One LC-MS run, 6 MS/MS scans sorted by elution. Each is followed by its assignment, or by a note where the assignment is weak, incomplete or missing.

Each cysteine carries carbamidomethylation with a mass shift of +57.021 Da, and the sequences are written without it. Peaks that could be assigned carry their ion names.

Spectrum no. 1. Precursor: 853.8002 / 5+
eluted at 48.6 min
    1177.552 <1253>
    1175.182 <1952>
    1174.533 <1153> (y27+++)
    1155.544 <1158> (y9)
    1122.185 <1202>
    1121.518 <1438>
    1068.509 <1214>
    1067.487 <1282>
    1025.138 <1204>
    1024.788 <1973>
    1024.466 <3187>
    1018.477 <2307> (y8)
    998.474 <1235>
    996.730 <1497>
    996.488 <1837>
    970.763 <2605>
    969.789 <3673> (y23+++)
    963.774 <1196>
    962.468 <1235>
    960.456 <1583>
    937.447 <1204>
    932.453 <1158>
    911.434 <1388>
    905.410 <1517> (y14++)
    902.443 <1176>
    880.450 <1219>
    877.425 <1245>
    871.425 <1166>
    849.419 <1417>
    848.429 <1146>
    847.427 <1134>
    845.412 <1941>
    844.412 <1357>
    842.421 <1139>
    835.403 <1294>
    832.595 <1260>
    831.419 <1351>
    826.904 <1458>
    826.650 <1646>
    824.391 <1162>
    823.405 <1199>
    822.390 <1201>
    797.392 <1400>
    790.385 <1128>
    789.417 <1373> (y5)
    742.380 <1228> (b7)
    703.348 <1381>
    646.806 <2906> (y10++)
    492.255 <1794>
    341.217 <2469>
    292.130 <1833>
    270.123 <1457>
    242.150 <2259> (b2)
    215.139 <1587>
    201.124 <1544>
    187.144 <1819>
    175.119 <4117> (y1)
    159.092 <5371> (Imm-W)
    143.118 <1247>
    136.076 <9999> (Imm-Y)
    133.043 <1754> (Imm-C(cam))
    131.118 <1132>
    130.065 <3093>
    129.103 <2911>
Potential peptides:
1) IQSGAWVCYQYPGYRGYQYILECDHHGGDYKHWR via the M+2 peak	0.85
2) something unlisted	0.15

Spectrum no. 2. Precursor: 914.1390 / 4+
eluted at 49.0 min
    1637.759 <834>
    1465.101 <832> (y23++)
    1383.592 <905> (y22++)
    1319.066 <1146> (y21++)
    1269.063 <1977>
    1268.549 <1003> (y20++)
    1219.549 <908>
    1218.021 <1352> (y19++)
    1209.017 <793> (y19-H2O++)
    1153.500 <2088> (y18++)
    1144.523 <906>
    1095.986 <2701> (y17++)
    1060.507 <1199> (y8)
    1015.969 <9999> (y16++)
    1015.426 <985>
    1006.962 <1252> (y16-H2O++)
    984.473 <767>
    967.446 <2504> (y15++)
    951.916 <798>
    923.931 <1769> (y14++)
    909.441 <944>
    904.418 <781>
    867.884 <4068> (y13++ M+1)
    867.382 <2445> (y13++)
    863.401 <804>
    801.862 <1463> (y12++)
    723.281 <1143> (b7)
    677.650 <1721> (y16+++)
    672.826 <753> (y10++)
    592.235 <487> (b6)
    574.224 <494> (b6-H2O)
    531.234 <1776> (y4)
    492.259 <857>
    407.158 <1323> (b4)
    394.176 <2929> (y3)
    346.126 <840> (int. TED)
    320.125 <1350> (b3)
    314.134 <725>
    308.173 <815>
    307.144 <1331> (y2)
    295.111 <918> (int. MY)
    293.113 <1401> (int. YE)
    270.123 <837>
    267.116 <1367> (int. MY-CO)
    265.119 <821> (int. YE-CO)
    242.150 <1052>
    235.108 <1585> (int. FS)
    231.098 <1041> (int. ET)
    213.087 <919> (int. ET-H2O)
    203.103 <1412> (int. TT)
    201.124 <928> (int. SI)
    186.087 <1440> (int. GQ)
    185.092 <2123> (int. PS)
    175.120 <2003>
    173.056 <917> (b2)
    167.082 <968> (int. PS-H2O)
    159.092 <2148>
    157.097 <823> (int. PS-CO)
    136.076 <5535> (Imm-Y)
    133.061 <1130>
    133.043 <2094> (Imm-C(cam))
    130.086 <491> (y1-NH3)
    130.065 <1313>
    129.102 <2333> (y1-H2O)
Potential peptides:
1) GDFSGQMYETTEDCPSIMEQ(deam)FHMREIHSCK via the M+2 peak	0.90

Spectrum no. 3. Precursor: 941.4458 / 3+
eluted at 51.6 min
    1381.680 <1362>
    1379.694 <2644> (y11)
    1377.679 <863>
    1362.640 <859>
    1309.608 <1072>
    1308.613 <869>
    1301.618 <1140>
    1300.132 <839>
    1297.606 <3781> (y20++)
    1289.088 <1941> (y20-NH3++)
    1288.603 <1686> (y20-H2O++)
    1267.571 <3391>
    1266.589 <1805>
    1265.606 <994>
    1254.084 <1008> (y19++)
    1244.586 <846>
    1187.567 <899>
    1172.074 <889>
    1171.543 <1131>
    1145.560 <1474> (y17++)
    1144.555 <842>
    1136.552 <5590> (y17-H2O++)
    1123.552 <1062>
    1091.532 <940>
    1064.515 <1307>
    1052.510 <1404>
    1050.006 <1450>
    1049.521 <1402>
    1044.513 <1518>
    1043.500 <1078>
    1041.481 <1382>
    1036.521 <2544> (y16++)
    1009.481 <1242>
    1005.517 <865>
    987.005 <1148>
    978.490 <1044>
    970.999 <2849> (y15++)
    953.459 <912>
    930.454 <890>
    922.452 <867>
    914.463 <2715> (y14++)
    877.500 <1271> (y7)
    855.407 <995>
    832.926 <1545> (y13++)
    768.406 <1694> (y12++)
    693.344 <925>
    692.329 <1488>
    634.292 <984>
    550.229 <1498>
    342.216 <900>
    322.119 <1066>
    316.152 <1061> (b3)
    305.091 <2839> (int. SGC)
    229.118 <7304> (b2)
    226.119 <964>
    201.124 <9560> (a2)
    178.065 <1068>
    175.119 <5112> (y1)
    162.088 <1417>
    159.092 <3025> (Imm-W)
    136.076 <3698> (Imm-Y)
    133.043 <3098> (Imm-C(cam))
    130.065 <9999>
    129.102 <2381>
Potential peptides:
1) VESGCW(diox)MLYERPNYQGQQYLLR	0.75
2) VESGCWM(diox)LYERPNYQGQQYLLR	0.10

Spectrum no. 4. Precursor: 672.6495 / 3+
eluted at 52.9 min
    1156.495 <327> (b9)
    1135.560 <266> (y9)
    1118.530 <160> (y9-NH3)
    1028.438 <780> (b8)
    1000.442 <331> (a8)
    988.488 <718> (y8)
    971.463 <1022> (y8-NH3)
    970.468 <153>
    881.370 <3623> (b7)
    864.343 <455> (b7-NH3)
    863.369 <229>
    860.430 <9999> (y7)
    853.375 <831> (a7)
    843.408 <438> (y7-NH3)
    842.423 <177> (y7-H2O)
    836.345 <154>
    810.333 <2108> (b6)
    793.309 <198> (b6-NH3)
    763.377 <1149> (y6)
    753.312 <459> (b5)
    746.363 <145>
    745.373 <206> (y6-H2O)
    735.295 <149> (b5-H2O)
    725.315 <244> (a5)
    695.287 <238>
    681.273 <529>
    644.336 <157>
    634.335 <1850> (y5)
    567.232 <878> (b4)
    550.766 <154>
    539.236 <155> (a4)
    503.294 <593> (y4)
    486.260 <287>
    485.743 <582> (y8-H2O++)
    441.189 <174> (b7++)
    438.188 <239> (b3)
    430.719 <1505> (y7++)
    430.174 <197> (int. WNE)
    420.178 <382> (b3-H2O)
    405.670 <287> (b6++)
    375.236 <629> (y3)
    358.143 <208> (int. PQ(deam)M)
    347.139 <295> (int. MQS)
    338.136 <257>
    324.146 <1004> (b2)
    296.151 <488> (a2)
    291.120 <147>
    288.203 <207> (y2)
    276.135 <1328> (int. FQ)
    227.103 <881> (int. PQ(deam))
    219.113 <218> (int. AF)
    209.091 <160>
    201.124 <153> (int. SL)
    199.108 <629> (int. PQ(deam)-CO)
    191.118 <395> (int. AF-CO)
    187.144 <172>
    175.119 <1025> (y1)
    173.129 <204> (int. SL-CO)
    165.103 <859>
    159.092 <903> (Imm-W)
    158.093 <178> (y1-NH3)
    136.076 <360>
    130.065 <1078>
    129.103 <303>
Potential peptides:
1) HWNEWGAFQPQ(deam)MQSLR	0.99

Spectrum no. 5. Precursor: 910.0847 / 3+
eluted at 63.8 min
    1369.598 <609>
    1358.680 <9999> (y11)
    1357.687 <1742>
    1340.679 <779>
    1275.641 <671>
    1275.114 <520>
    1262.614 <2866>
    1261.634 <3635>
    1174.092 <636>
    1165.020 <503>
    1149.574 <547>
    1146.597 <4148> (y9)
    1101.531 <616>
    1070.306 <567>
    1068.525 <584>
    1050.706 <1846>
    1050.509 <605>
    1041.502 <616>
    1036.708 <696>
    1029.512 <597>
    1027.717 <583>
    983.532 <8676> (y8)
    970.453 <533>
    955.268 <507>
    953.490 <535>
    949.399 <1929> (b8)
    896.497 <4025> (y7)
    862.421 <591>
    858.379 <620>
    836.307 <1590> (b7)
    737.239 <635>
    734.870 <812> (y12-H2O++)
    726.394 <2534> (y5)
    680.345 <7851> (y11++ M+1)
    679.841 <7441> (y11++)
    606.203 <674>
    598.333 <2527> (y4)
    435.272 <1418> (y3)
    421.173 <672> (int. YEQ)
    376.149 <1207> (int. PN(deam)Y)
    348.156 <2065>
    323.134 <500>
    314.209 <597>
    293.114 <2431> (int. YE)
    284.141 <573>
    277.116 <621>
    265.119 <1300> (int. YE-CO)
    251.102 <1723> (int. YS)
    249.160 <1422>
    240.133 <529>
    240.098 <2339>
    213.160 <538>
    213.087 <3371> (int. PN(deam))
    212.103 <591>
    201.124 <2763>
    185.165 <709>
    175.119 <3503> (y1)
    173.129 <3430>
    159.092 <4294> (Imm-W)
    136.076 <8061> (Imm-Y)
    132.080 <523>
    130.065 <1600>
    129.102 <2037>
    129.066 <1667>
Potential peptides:
1) VDSGCWMLYEQPN(deam)YSGLQYFLR via the M+1 peak	0.90

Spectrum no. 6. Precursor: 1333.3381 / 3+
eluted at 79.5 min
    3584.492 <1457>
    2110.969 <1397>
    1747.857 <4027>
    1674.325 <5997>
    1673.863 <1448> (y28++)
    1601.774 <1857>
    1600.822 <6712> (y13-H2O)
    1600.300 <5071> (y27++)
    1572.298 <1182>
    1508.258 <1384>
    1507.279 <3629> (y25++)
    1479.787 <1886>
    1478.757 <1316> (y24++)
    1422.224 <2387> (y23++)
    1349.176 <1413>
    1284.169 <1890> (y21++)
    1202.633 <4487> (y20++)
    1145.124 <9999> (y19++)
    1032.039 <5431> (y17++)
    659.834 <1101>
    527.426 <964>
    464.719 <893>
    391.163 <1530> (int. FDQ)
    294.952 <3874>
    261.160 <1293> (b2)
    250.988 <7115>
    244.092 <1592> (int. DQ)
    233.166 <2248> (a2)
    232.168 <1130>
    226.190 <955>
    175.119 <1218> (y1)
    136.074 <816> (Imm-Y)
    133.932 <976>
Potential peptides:
1) LFDQFFGEGLFEYDLLPFLSSTISPYYRQ(deam)SLFR via the M+1 peak	0.85
2) something unlisted	0.15

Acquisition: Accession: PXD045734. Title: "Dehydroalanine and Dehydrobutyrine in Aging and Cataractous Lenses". Taxonomy: Homo sapiens. Experimental condition: material: lens fiber cells; extract: urea-insoluble fraction; lens region: outer nucleus. Digestion enzyme: trypsin. The fragmentation method was HCD, and the measurements were made on Q Exactive.